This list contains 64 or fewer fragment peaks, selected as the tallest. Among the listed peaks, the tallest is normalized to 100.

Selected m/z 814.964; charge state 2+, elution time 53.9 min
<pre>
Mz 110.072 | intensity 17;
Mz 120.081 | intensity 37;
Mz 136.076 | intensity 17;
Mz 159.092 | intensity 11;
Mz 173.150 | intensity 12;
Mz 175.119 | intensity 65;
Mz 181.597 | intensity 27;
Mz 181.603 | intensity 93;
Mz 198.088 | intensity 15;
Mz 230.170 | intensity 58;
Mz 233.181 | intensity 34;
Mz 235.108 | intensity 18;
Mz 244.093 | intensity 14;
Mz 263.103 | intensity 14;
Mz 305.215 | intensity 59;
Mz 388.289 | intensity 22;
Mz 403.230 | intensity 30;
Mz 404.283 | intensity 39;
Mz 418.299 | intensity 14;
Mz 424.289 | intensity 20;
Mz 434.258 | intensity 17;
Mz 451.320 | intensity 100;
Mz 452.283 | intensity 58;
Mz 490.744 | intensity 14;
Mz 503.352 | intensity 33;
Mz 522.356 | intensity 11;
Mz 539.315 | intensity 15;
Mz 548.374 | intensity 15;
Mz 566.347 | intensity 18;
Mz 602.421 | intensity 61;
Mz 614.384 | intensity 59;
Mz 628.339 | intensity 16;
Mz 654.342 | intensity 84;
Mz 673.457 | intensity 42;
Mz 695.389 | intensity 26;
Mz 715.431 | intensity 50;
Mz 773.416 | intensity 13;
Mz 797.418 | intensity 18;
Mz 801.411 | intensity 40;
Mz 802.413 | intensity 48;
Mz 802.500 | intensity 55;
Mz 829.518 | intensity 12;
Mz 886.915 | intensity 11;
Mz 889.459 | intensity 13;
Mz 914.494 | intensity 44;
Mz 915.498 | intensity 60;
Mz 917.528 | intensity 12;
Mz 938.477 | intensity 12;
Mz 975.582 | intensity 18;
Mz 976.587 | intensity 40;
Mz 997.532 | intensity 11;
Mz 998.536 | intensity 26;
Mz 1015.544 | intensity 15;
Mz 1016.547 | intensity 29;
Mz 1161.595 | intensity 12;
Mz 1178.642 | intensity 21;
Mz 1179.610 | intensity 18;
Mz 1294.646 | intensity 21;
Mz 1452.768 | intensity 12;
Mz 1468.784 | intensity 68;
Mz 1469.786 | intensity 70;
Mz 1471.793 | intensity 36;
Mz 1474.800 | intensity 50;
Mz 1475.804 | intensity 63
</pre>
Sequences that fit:
  [+304.2071]-FSDFLTYK[+304.2071]: 0.99
Cleavages seen: 7 of 7 | Taxon: Mus musculus | Specificity: one end was not made by the enzyme
Fragment matches: y1 (451.320), y2 (614.384), y3 (715.431), y5 (975.582), b1 (452.283), b2 (539.315), b3 (654.342), b4 (801.411), b5 (914.494), b6 (1015.544), b6-H2O (997.532), a1 (424.289), a4 (773.416), immonium F (120.081), immonium Y (136.076), whole tag (305.215)

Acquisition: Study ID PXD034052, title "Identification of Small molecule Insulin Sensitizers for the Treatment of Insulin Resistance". The sample analysed here came from Mus musculus. The sample: multiplex: pooled TMTpro-16plex channels of mixed experimental conditions. Protein cleavage by trypsin. Tandem mass spectra were obtained on Orbitrap Eclipse by means of HCD fragmentation.